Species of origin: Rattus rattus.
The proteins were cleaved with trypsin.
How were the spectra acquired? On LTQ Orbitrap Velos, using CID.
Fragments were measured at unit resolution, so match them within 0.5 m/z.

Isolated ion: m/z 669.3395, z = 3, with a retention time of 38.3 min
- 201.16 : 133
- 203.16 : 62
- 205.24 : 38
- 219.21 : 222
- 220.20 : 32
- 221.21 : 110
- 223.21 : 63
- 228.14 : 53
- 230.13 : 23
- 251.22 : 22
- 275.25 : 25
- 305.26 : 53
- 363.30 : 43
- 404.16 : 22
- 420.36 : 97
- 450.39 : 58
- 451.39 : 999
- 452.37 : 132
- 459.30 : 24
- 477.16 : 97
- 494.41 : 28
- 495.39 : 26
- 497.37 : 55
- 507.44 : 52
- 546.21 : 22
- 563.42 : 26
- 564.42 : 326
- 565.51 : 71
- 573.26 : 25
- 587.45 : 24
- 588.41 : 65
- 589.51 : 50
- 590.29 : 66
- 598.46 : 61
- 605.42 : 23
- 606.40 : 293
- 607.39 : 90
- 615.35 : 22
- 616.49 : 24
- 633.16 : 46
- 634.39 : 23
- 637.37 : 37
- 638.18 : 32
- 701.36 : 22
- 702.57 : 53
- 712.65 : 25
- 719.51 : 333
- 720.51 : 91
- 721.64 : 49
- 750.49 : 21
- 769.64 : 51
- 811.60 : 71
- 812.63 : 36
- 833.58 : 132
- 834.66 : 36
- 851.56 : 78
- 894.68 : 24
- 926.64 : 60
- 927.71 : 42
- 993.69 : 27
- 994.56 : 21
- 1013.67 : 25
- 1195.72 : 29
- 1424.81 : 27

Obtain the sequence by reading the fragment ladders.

Given a precursor m/z of 669.3395 and a charge of 3+, the neutral mass equals 2004.997 Da.

Series: y; read from: C-terminus; start: water plus a proton (19.018):
y1 451.39: +432.37 = K(+304.21)
y2 564.42: +113.03 = L/I
y4 811.60: +247.18 = maybe C(+57.02) + S; order not shown
y5 926.64: +115.04 = D
y6 1013.67: +87.03 = S
The last y ion falls 992.33 short of MH+, which corresponds to residues left unassigned

b ions: N-terminus first, starting mass one proton (1.007):
b1 420.36: +419.35 = D with the terminal +304.21
b 606.40: +186.04 = maybe W, or A + D, or E + G, or S + V; order not shown
b 719.51: +113.11 = L/I
b 833.58: +114.07 = N
b 993.69: +160.11 = C(+57.02)
b 1195.72: +202.03 = maybe A + M, or D + S, or T + T; order not shown

These singly charged ions give only part of the sequence: [iTRAQ8plex]-D(186.04 Da)LNC[Carbamidomethyl]SD(247.18 Da)LK[iTRAQ8plex]. Leu and Ile weigh the same, so both are written L.

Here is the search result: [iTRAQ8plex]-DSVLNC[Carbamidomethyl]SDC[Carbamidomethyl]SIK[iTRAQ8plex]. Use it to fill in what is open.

The gap of 186.04 is SV, calculated 186.100.
The gap of 247.18 is C[Carbamidomethyl]S, calculated 247.063.
Whole peptide: calculated 2005.007 Da, measured 2004.997.

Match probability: 99%
Peak annotations: 420.36 -> b1, 451.39 -> y1, 452.37 -> y1 isotope, 497.37 -> b6++, 564.42 -> y2, 565.51 -> y2 isotope, 587.45 -> y7++, 588.41 -> b3-H2O, 598.46 -> b8++, 606.40 -> b3, 607.39 -> b3 isotope, 719.51 -> b4, 720.51 -> b4 isotope, 750.49 -> y10++, 811.60 -> y4, 812.63 -> y4 isotope, 833.58 -> b5, 834.66 -> b5 isotope, 926.64 -> y5, 927.71 -> y5 isotope, 993.69 -> b6, 994.56 -> b6 isotope, 1013.67 -> y6, 1195.72 -> b8